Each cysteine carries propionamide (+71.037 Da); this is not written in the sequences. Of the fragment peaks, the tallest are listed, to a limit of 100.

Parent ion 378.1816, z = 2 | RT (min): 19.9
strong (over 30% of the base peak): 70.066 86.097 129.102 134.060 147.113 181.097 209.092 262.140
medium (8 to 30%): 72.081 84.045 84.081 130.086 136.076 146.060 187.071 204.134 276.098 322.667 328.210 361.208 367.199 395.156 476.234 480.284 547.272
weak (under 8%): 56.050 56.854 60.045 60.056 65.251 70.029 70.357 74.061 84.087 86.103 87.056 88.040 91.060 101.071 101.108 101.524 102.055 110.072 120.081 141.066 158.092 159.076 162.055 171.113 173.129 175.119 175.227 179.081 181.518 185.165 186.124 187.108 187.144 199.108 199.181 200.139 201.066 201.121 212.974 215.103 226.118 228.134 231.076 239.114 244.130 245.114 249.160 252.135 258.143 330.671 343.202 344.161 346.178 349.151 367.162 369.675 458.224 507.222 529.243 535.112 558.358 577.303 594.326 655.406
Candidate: (pyro)-QPADVDK (99%)
Mods: cyclisation to pyroglutamate on the N-terminus
Monoisotopic mass: 754.3497 Da
Precursor error: -1.4 ppm
Explained intensity: 51%
Bonds covered: 6 of 6
Taxon: Bos taurus
Precursor neutral mass: 754.349 Da
Order taken from the database: none
Assignments: [(209.092, "b2"), (181.097, "a2"), (147.113, "y1"), (70.066, "imm. P"), (129.102, "y1-H2O"), (262.140, "y2"), (547.272, "y5"), (84.081, "imm. K-NH3"), (361.208, "y3"), (72.081, "imm. V"), (476.234, "y4"), (130.086, "y1-NH3"), (395.156, "b4"), (84.045, "a1"), (187.071, "internal AD"), (322.667, "y6²⁺"), (244.130, "y2-H2O"), (187.108, "internal DV-CO"), (252.135, "a3"), (101.071, "imm. Q"), (159.076, "internal AD-CO"), (215.103, "internal DV"), (458.224, "y4-H2O"), (101.108, "imm. K"), (245.114, "y2-NH3"), (88.040, "imm. D"), (343.202, "y3-H2O"), (367.162, "a4")]

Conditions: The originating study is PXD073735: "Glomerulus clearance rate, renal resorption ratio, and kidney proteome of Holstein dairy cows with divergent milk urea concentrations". Taxon: Bos taurus. enzyme=trypsin. The mass spectrometer was Q Exactive HF.